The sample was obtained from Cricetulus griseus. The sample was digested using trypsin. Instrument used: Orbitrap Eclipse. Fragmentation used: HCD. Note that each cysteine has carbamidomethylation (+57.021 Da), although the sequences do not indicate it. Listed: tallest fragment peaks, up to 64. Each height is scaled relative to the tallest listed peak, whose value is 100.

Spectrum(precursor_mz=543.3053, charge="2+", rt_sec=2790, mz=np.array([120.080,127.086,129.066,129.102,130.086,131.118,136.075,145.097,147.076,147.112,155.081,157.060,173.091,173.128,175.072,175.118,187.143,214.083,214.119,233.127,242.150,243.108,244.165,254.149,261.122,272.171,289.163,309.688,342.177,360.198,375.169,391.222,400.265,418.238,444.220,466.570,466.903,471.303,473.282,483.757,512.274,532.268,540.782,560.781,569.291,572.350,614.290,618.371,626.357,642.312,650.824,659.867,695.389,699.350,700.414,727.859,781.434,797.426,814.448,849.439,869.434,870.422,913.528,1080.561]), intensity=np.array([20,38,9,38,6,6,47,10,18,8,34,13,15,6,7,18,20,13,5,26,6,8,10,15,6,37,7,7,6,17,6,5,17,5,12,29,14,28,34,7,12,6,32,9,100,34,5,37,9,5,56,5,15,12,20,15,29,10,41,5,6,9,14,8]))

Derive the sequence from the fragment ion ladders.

Precursor: m/z 543.3053; charge: 2+; neutral mass: 1084.596 Da.

y series read C-terminus first; origin at water plus a proton (19.018):
y1 175.118: +156.100 = R
y2 289.163: +114.045 = N
y3 360.198: +71.035 = A
y4 473.282: +113.084 = L/I
y5 572.350: +99.068 = V
y6 700.414: +128.064 = Q
y7 814.448: +114.034 = N
y8 913.528: +99.080 = V
MH+ - last y ion: 172.08 = a mass that would fit A + T

The steps fix <172.08>VNQVLANR, where a mass stands for residues that they leave open. L = Leu or Ile.

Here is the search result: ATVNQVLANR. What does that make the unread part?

- AT: calculated 172.085, observed 172.08
Its calculated mass is 1084.599 Da, and the precursor gives 1084.596.

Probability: 99%
Assigned peaks:
a(2): 145.097
b(2)-H2O: 155.081
b(2): 173.091
y(1): 175.118
a(3): 244.165
b(3)-H2O: 254.149
y(2): 289.163
internal VNQ: 342.177
y(3): 360.198
y(4): 473.282
y(5): 572.350
y(6): 700.414
y(7)-NH3: 797.426
y(7): 814.448
y(8): 913.528